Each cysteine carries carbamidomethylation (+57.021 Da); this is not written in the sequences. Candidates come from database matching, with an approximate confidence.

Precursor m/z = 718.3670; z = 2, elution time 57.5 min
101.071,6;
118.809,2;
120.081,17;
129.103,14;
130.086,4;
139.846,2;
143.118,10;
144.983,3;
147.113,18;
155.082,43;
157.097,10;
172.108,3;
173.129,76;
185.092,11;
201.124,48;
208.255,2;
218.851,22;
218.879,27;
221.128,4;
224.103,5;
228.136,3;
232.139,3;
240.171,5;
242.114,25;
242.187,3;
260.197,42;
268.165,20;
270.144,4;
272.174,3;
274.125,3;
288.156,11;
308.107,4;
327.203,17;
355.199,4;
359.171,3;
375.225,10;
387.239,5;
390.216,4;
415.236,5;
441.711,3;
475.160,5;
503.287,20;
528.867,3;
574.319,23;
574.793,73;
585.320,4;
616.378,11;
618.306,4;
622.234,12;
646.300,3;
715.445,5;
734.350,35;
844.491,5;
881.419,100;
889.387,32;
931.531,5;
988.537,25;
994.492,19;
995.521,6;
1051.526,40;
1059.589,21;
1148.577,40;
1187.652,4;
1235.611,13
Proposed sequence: SLSPGIFCAGADLK
Reliability: confident, 99%
PTMs: only the fixed ones
Chemical formula: C63H102N16O20S
Precursor error: +1.2 ppm
Backbone bonds with an ion: 10 of 13
Protein: SD19268p (Dmel\CG8778, A1Z934)
Organism: Drosophila melanogaster
Observed mass: 1434.719 Da
Residues the ladder does not order: S1-L2, G5-I6, G10-A11
What each peak is:
mz,ion
120.081,immonium F
129.103,y1-H2O+
130.086,y1-NH3+
147.113,y1+
155.082,int PG
157.097,int SP-CO
173.129,a2+
185.092,int SP
201.124,b2+
224.103,int SPG-H2O
242.114,int SPG
242.187,y2-H2O+
260.197,y2+
268.165,int PGI
270.144,b3-H2O+
288.156,b3+
308.107,int FC
355.199,int LSPG
375.225,y3+
415.236,int PGIF
503.287,y5+
574.319,y6+
574.793,y11++
618.306,y12++
646.300,int PGIFCA
734.350,y7+
881.419,y8+
1051.526,y10+
1148.577,y11+
1235.611,y12+

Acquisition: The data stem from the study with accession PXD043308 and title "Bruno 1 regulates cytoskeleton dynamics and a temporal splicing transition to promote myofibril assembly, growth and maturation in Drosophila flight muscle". Organism: Drosophila melanogaster. Digest: trypsin. MS instrument: Q Exactive HF | fragmentation: HCD.